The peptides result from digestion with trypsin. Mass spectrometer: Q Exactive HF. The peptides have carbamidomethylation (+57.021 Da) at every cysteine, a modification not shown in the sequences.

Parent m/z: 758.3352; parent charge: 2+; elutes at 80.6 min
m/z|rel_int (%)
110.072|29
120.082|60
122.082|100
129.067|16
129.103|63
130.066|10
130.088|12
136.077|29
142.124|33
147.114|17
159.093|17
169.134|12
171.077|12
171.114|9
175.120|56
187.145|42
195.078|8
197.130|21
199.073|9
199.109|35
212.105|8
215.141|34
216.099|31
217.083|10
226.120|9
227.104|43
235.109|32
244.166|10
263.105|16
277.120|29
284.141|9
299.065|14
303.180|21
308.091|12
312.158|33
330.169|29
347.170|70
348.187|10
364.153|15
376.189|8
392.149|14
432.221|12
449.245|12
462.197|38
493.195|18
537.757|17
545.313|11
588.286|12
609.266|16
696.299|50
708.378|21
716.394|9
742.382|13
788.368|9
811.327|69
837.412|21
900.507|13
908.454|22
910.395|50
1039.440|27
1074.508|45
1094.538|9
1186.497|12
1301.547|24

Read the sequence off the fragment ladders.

Precursor m/z 758.3352 at 2+ works out to 1514.656 Da neutral mass.

Series: y; read from: C-terminus; start: water plus a proton (19.018):
y1 175.120: +156.102 = R
y3 347.170: +172.050 = a gap that fits D + G (order open)
y4 462.197: +115.027 = tentatively D
y5 609.266: +147.069 = F
y6 696.299: +87.033 = S
y7 811.327: +115.028 = D
y8 910.395: +99.068 = V
y9 1039.440: +129.045 = E
y11 1301.547: +262.107 = a gap that fits D + F (order open)
Mass difference, last y ion to MH+: 214.12 = a gap that fits L/I + T (order open)

b-ion series, N-terminus onward, starting at 1.007 (a proton):
b2 215.141: +214.134 = a gap that fits L/I + T (order open)
b3 330.169: +115.028 = D

From b 330.169, y 1039.440 and the neutral mass: 147.06 = F

Sequence with mass gaps: [214.134 Da]DFEVDSF[115.027 Da][172.050 Da]R.

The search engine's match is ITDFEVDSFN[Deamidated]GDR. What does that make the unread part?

IT weighs 214.132, for the gap of 214.134.
N[Deamidated] weighs 115.027, for the gap of 115.027.
GD weighs 172.048, for the gap of 172.050.
Peptide mass: 1514.653 Da (calculated).

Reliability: highly likely
Peak labels:
* 120.082 = Imm-F
* 175.120 = y(1)
* 187.145 = a(2)
* 197.130 = b(2)-H2O
* 199.073 = int TD-H2O
* 215.141 = b(2)
* 217.083 = int TD
* 235.109 = int SF
* 263.105 = int DF
* 277.120 = int FE
* 312.158 = b(3)-H2O
* 330.169 = b(3)
* 347.170 = y(3)
* 364.153 = int TDF
* 376.189 = int FEV
* 392.149 = int DFE
* 462.197 = y(4)
* 493.195 = int TDFE
* 609.266 = y(5)
* 696.299 = y(6)
* 811.327 = y(7)
* 910.395 = y(8)
* 1039.440 = y(9)
* 1301.547 = y(11)